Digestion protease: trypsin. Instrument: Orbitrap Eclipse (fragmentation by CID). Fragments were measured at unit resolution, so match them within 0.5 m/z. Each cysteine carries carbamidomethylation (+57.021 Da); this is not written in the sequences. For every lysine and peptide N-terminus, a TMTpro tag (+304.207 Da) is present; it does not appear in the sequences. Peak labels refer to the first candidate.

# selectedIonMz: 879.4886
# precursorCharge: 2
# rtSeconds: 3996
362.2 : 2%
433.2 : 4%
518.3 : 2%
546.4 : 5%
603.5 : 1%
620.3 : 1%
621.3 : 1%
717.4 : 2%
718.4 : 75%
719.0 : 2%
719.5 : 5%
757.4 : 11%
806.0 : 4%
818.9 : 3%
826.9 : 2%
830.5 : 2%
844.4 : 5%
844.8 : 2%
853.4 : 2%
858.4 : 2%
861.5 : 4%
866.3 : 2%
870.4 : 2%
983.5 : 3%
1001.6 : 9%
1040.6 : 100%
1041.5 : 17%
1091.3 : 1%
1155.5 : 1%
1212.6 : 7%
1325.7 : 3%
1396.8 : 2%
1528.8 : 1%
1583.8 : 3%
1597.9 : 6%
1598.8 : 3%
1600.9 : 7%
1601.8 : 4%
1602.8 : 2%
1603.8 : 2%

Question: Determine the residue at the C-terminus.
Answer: Arginine, symbol R.

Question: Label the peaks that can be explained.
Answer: 757.4 is y7 | 1040.6 is y10 +PSV | 1212.6 is y12 +GD | 1325.7 is y13 +I | 362.2 is b1 +G | 433.2 is b2 +A | 546.4 is b3 +I | 718.4 is b5 +GD | 1001.6 is b8 +PSV | 1583.8 is b14 | 983.5 is b8-H2O | 870.4 is precursor-H2O^2+ | 1041.5 is y10 isotope

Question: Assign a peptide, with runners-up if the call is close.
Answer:
1) GAIGDPSVPSGVLER (prob. 98%)

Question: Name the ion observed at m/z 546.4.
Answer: Peak at m/z 546.4, assigned b3: the first 3 residues (GAI), charge 1+.

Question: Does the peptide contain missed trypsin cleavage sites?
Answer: There are none.

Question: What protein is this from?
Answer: 3-isopropylmalate dehydrogenase (leuB, A0A291QGM3), residues 76 to 90.